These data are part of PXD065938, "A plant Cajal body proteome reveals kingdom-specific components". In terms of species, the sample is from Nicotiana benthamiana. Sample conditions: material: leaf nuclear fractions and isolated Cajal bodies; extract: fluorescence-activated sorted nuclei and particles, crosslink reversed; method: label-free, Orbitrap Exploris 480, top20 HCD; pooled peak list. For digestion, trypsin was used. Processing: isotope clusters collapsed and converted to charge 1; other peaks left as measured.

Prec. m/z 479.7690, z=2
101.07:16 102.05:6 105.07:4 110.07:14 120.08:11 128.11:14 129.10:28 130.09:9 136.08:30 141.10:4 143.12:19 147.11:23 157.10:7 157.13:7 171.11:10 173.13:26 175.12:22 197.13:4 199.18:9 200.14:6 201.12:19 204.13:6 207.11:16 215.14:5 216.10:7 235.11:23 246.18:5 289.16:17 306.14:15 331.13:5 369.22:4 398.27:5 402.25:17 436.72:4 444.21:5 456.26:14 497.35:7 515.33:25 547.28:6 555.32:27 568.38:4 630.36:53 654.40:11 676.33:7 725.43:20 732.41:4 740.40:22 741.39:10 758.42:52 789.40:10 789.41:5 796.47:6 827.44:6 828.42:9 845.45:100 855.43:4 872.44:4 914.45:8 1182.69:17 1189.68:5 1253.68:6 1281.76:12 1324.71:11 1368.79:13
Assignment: ISQDLINR (99%)
Modifications: none
Precursor mass error: -0.9 ppm
Bonds covered: 7 of 7
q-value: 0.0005
Observed mass: 957.523 Da
Residues whose order the peaks leave open: none
Assignments: {"imm(Q)": 101.07, "a2": 173.13, "y1": 175.12, "b2": 201.12, "internal-SQ": 216.10, "y2": 289.16, "internal-SQD": 331.13, "y3": 402.25, "b4": 444.21, "y4": 515.33, "y5": 630.36, "y6-H2O": 740.40, "y6-NH3": 741.39, "y6": 758.42, "y7-H2O": 827.44, "y7-NH3": 828.42, "y7": 845.45}